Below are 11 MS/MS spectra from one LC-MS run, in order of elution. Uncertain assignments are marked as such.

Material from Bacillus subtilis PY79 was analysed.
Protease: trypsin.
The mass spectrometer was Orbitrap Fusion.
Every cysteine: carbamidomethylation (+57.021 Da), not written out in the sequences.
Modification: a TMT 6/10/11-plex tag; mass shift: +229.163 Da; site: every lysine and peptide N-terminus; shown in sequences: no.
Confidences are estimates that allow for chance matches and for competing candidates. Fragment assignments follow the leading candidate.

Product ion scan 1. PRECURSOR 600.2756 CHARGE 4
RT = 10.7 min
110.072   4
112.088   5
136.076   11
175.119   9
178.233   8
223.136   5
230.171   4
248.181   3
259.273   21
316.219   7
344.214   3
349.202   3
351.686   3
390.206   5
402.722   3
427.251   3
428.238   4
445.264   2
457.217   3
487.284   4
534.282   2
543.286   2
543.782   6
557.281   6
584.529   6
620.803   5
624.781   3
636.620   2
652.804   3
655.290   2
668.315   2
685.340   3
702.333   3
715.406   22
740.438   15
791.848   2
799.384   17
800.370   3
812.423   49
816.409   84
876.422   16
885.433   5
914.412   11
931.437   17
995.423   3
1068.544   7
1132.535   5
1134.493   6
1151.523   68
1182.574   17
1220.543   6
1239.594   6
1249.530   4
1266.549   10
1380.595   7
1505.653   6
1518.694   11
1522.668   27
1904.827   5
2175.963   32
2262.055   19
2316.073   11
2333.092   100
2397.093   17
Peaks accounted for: 175.119 = y1 +R; 445.264 = y3 +NR; 223.136 = y3^2; 351.686 = y5^2 +QE; 816.409 = y6 +N; 931.437 = y7 +D; 1151.523 = y9 +GY; 1266.549 = y10 +N(deam); 1380.595 = y11 +N; 1522.668 = y13 +AA; 636.620 = y16^3 +NRN(deam); 344.214 = b1 +N; 876.422 = b5; 1132.535 = b8 +AAN; 652.804 = b10^2 +N(deam)G; 791.848 = b12^2 +YD; 427.251 = y3-H2O; 428.238 = y3-NH3; 557.281 = y4-NH3; 685.340 = y5-NH3; 799.384 = y6-NH3; 914.412 = y7-NH3; 457.217 = y7-H2O^2; 1134.493 = y9-NH3; 1249.530 = y10-NH3; 1505.653 = y13-NH3; 812.423 = b5-CH4SO; 1068.544 = b8-CH4SO; 316.219 = a1; 112.088 = immonium R-NH3; 136.076 = immonium Y; 230.171 = intact tag
Top hit: NM(ox)NRN(deam)AANN(deam)GYDNQENRR - 85%; alternatively NM(ox)N(deam)RNAANN(deam)GYDNQENRR - 15%
Monoisotopic mass: 2397.0679 Da; Error: +2.3 ppm; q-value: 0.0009

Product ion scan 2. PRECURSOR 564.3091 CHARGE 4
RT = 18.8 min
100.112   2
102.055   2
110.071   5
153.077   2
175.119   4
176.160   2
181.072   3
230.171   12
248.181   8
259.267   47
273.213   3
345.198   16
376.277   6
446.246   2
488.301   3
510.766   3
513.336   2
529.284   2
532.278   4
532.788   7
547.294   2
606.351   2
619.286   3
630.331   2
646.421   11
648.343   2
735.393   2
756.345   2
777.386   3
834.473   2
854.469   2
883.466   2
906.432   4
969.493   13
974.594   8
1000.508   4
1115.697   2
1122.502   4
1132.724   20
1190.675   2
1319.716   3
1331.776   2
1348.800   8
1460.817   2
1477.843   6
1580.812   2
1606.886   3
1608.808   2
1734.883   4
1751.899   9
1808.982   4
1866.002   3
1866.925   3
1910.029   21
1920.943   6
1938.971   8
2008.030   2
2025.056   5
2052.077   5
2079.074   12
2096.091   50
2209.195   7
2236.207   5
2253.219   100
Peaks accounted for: 175.119 = y1 +R; 646.421 = y4 +GGK; 1132.724 = y6 +KE; 1348.800 = y8 +TD; 1477.843 = y9 +E; 1606.886 = y10 +E; 854.469 = y11^2 +T; 1808.982 = y12 +T; 1910.029 = y13 +T; 345.198 = b1 +N(deam); 446.246 = b2 +T; 547.294 = b3 +T; 648.343 = b4 +T; 777.386 = b5 +E; 906.432 = b6 +E; 1122.502 = b8 +TD; 1608.808 = b10 +KE; 1115.697 = y6-NH3; 1331.776 = y8-NH3; 1460.817 = y9-NH3; 529.284 = b3-H2O; 630.331 = b4-H2O; 1580.812 = a10; 102.055 = immonium E; 230.171 = intact tag
Top hit: N(deam)TTTEETDKEGGKR - 99%
Monoisotopic mass: 2253.2057 Da; Error: +0.7 ppm; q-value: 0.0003

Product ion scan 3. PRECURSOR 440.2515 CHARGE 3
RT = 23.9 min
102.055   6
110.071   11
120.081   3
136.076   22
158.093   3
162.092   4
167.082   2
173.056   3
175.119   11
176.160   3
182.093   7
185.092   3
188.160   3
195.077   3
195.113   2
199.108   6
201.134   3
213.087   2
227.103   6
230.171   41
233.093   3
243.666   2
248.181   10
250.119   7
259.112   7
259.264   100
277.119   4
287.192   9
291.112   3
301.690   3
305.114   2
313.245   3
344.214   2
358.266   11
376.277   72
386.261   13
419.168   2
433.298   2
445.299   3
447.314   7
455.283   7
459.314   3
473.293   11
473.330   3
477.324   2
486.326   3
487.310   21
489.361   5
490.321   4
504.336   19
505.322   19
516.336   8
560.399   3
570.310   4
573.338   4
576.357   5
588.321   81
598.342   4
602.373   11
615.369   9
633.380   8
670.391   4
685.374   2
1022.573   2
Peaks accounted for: 376.277 = y1 +K; 504.336 = y2 +Q; 633.380 = y3 +E; 287.192 = b1 +G; 386.261 = b2 +V; 473.293 = b3 +S; 588.321 = b4 +D; 685.374 = b5 +P; 486.326 = y2-H2O; 487.310 = y2-NH3; 615.369 = y3-H2O; 455.283 = b3-H2O; 570.310 = b4-H2O; 358.266 = a2; 445.299 = a3; 185.092 = DP-CO internal; 199.108 = PE-CO internal; 213.087 = DP internal; 227.103 = PE internal; 102.055 = immonium E; 230.171 = intact tag
Top hit: GVSDPEQK with an M+1 precursor - 99%
Monoisotopic mass: 1316.7342 Da; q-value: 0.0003

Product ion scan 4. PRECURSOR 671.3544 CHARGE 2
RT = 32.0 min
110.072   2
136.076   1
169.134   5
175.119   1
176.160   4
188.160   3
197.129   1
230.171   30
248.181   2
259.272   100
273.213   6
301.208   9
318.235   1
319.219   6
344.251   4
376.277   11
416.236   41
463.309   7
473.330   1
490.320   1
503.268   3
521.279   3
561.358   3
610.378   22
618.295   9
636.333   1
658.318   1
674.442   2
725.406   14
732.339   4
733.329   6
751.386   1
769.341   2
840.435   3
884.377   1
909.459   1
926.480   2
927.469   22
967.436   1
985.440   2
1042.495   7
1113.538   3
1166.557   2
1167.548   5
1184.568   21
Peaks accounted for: 376.277 = y1 +K; 463.309 = y2 +S; 610.378 = y3 +F; 725.406 = y4 +N(deam); 926.480 = y6 +SN; 301.208 = b1 +A; 416.236 = b2 +N(deam); 503.268 = b3 +S; 732.339 = b5 +NN(deam); 909.459 = y6-NH3; 273.213 = a1; 230.171 = intact tag
Top hit: AN(deam)SNN(deam)FSK - 75%; alternatively AN(deam)SN(deam)NFSK - 20%

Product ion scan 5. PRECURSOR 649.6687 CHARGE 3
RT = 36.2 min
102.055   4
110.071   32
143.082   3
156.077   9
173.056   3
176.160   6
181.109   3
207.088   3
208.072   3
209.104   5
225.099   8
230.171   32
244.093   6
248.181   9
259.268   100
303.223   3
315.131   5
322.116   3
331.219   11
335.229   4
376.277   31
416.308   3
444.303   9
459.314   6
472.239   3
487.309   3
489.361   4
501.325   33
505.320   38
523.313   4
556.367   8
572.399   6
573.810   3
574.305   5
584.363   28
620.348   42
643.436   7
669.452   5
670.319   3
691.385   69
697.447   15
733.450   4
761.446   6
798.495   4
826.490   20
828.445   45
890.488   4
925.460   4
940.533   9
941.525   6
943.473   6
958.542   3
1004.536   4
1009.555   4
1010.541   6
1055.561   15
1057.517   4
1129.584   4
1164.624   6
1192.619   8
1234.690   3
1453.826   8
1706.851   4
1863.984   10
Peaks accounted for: 376.277 = y1 +K; 505.320 = y2 +E; 620.348 = y3 +D; 691.385 = y4 +A; 828.445 = y5 +H; 943.473 = y6 +N(deam); 472.239 = y6^2; 1057.517 = y7 +N; 331.219 = b1 +T; 444.303 = b2 +L; 501.325 = b3 +G; 761.446 = b5 +M(ox)I; 890.488 = b6 +E; 1004.536 = b7 +N; 487.309 = y2-H2O; 925.460 = y6-H2O; 584.363 = b4-CH4SO; 697.447 = b5-CH4SO; 826.490 = b6-CH4SO; 940.533 = b7-CH4SO; 1055.561 = b8-CH4SO; 1192.619 = b9-CH4SO; 303.223 = a1; 416.308 = a2; 733.450 = a5; 181.109 = HA-CO internal; 209.104 = HA internal; 244.093 = EN internal; 102.055 = immonium E; 110.071 = immonium H; 230.171 = intact tag
Top hit: TLGM(ox)IENN(deam)HADEK - 99%
Monoisotopic mass: 1945.9821 Da; Error: +1.1 ppm; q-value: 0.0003

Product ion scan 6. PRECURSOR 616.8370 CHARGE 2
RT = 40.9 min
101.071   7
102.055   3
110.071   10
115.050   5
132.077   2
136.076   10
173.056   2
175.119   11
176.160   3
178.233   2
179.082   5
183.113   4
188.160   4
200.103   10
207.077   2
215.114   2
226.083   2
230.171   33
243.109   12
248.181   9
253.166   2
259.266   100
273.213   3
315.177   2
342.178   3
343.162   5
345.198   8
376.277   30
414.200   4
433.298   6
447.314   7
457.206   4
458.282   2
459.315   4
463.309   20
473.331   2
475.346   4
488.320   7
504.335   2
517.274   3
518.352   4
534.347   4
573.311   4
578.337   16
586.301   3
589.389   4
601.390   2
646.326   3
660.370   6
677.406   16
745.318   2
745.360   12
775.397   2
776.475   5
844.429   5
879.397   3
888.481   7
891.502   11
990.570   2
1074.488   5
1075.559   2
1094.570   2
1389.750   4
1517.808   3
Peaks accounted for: 175.119 = y1 +R; 488.320 = y4 +VIT; 660.370 = y6 +GD; 775.397 = y7 +D; 888.481 = y8 +L; 345.198 = b1 +N(deam); 458.282 = b2 +L; 573.311 = b3 +D; 745.360 = b5 +GD; 844.429 = b6 +V; 230.171 = intact tag
Top hit: N(deam)LDGDVITR - 85%
Monoisotopic mass: 1231.6611 Da; Error: -1.4 ppm; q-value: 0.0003

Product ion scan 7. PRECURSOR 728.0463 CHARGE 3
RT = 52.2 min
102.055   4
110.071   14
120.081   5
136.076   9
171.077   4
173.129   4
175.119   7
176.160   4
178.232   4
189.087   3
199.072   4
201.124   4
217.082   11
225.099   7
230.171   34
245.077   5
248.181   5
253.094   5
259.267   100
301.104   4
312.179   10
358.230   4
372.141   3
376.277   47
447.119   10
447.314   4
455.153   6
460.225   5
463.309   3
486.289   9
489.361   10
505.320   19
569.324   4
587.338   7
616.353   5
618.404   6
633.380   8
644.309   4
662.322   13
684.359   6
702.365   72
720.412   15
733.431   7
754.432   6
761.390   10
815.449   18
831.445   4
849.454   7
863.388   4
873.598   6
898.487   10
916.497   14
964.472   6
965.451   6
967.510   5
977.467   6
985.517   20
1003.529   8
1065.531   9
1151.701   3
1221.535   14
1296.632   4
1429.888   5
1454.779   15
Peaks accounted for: 376.277 = y1 +K; 505.320 = y2 +E; 633.380 = y3 +Q; 720.412 = y4 +S; 849.454 = y5 +E; 1065.531 = y7 +TD; 358.230 = b2 +GA; 486.289 = b3 +Q; 587.338 = b4 +T; 702.365 = b5 +D; 815.449 = b6 +L; 916.497 = b7 +T; 1003.529 = b8 +S; 616.353 = y3-NH3; 831.445 = y5-H2O; 569.324 = b4-H2O; 684.359 = b5-H2O; 898.487 = b7-H2O; 985.517 = b8-H2O; 171.077 = TS-H2O internal; 173.129 = SL-CO internal; 189.087 = TS internal; 199.072 = TD-H2O internal; 201.124 = SL internal; 217.082 = TD internal; 245.077 = DE internal; 102.055 = immonium E; 230.171 = intact tag
Top hit: GAQTDLTSLTDESQEK with an M+1 precursor - 99%
Monoisotopic mass: 2180.1214 Da; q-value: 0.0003

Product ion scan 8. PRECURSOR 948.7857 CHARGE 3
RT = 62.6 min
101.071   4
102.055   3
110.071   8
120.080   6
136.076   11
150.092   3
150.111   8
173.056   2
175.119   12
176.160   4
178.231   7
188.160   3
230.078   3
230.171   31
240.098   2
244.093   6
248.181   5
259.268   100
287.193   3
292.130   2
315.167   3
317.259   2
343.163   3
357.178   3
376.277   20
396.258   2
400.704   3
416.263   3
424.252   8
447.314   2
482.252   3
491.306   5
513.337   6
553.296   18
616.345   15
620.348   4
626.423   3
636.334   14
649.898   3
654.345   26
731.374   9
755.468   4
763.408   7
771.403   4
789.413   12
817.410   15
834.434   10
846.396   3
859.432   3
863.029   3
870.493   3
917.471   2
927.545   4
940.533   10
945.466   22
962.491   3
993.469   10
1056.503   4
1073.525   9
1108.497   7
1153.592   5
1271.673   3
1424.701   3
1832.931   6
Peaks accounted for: 175.119 = y1 +R; 416.263 = y4 +VAA; 616.345 = y6 +AE; 731.374 = y7 +D; 846.396 = y8 +D; 993.469 = y9 +F; 1108.497 = y10 +D; 287.193 = b1 +G; 424.252 = b2 +H; 553.296 = b3 +E; 654.345 = b4 +T; 817.410 = b5 +Y; 945.466 = b6 +Q; 1073.525 = b7 +Q; 636.334 = b4-H2O; 1056.503 = b7-NH3; 396.258 = a2; 789.413 = a5; 917.471 = a6; 101.071 = immonium Q; 102.055 = immonium E; 110.071 = immonium H; 120.080 = immonium F; 136.076 = immonium Y; 230.171 = intact tag
Top hit: GHETYQQIGNETFDFDDAEVAAR with an M+2 precursor - 85%
Monoisotopic mass: 2841.3045 Da; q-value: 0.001

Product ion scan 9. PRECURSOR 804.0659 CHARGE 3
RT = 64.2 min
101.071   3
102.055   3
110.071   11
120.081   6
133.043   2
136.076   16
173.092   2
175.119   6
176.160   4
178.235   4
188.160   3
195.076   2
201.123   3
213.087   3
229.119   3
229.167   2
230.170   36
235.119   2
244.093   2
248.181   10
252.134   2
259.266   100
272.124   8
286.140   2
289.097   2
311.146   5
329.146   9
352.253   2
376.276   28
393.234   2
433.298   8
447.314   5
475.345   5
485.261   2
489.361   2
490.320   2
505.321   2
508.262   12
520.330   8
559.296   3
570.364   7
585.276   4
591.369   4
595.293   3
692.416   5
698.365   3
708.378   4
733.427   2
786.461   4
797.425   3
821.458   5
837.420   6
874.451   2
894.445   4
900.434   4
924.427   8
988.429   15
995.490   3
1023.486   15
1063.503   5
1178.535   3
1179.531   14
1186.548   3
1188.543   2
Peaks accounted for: no assignments
Top hit: unknown

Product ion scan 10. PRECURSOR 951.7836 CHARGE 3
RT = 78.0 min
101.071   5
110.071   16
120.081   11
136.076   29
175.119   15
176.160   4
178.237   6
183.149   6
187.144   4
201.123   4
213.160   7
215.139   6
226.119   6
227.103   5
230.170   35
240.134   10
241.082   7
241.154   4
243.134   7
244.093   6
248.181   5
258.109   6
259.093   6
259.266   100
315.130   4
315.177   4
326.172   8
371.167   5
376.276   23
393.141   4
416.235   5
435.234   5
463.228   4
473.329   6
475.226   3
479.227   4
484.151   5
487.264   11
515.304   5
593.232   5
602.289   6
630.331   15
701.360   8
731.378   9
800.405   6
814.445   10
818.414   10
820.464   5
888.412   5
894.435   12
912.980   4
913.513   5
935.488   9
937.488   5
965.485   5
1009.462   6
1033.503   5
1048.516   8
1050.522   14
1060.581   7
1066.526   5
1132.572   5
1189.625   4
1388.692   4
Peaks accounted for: 175.119 = y1 +R; 416.235 = b2 +DA; 515.304 = b3 +V; 630.331 = b4 +D; 731.378 = b5 +T; 818.414 = b6 +S; 965.485 = b7 +F; 1066.526 = b8 +T; 315.177 = y3-CH4SO; 487.264 = y5-CH4SO; 602.289 = y6-CH4SO; 701.360 = y7-CH4SO; 814.445 = y8-CH4SO; 913.513 = y9-CH4SO; 1060.581 = y10-CH4SO; 1189.625 = y11-CH4SO; 1009.462 = y17-H2O^2; 800.405 = b6-H2O; 1048.516 = b8-H2O; 937.488 = a7; 101.071 = immonium Q; 120.081 = immonium F; 136.076 = immonium Y; 230.170 = intact tag
Top hit: DAVDTSFTYN(deam)QQEFVIVDTAGM(ox)R - 25%; alternatively DAVDTSFTYNQQ(deam)EFVIVDTAGM(ox)R - 5%; alternatively DAVDTSFTYNQ(deam)QEFVIVDTAGM(ox)R - 5%

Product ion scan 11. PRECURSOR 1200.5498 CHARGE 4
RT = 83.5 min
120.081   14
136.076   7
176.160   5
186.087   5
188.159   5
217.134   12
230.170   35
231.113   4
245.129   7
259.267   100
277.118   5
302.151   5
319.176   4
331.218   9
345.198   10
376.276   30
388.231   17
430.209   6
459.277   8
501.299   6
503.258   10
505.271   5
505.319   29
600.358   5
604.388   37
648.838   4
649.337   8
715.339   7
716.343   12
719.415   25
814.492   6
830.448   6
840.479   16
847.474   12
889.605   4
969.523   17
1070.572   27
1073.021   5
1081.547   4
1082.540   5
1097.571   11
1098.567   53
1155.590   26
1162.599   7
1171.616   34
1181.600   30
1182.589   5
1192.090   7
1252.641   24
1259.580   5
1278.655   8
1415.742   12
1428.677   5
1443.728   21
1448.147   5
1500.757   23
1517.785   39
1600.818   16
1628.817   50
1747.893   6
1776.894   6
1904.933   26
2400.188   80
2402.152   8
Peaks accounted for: 376.276 = y1 +K; 505.319 = y2 +E; 604.388 = y3 +V; 719.415 = y4 +D; 847.474 = y5 +Q; 1097.571 = y7 +SY; 1428.677 = y10 +SED; 345.198 = b1 +D; 501.299 = b2 +R; 840.479 = b5 +PIE; 969.523 = b6 +E; 1098.567 = b7 +E; 648.838 = b9^2 +TP; 1443.728 = b10 +F; 1500.757 = b11 +G; 1628.817 = b12 +Q; 1904.933 = b14 +FE; 830.448 = y5-NH3; 1081.547 = b7-NH3; 1181.600 = b8-H2O; 1182.589 = b8-NH3; 1278.655 = b9-H2O; 1070.572 = a7; 1415.742 = a10; 1600.818 = a12; 186.087 = GQ internal; 217.134 = PF-CO internal; 245.129 = PF internal; 277.118 = FE internal; 302.151 = PFG internal; 430.209 = PFGQ internal; 120.081 = immonium F; 136.076 = immonium Y; 230.170 = intact tag; 649.337 = b9^2 iso1
Top hit: DRPIEEETPFGQFEFDDDEEIRAPYDSEDSYQDVEK with an M+1 precursor - 85%
Monoisotopic mass: 4797.1772 Da